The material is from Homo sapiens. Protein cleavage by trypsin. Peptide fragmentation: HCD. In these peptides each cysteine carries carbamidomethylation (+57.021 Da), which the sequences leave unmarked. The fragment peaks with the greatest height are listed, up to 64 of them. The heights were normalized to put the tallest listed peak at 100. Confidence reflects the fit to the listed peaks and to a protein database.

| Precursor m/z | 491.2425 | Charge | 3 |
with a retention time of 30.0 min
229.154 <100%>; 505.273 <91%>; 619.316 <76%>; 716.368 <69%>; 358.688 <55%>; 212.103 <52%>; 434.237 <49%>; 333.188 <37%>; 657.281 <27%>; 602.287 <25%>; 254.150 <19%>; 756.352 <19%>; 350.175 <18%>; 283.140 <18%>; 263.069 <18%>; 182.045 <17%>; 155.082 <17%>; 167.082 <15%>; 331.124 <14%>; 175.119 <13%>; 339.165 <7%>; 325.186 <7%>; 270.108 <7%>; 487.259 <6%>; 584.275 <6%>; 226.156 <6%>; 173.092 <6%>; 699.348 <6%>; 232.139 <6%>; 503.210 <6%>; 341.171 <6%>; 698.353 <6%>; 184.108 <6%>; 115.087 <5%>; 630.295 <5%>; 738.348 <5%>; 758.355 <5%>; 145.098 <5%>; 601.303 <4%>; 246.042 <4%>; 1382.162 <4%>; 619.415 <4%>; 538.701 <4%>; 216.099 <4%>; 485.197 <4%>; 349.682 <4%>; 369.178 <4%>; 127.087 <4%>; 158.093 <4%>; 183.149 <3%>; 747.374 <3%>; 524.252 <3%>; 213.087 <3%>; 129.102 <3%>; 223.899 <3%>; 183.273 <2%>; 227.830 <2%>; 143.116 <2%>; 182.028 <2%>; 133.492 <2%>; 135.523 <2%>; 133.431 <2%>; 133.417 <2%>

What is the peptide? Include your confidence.
ATSQDPGVPNATTGR
Probability correct: 98%

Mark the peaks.
145.098 is a2; 155.082 is b2-H2O; 158.093 is y1-NH3; 173.092 is b2; 175.119 is y1; 184.108 is internal PN-CO; 212.103 is internal PN; 213.087 is internal DP; 216.099 is internal SQ; 232.139 is y2; 254.150 is internal PGV; 270.108 is internal DPG; 283.140 is internal PNA; 331.124 is internal SQD; 333.188 is y3; 349.682 is y7-H2O^2+; 350.175 is y7-NH3^2+; 358.688 is y7^2+; 369.178 is internal DPGV; 434.237 is y4; 485.197 is b5-H2O; 487.259 is y5-H2O; 503.210 is b5; 505.273 is y5; 601.303 is y6-H2O; 602.287 is y6-NH3; 619.316 is y6; 657.281 is b7; 698.353 is y7-H2O; 699.348 is y7-NH3; 716.368 is y7; 738.348 is b8-H2O; 756.352 is b8

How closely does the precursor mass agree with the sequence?
m/z calculated: 491.2427. Resulting error: -0.4 ppm.

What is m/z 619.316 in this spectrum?
That's y6 at m/z 619.316, in other words the last 6 residues (NATTGR), charge 1+.

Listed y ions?
y1, y2, y3, y4, y5, y6 and y7.

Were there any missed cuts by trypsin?
No missed cleavages.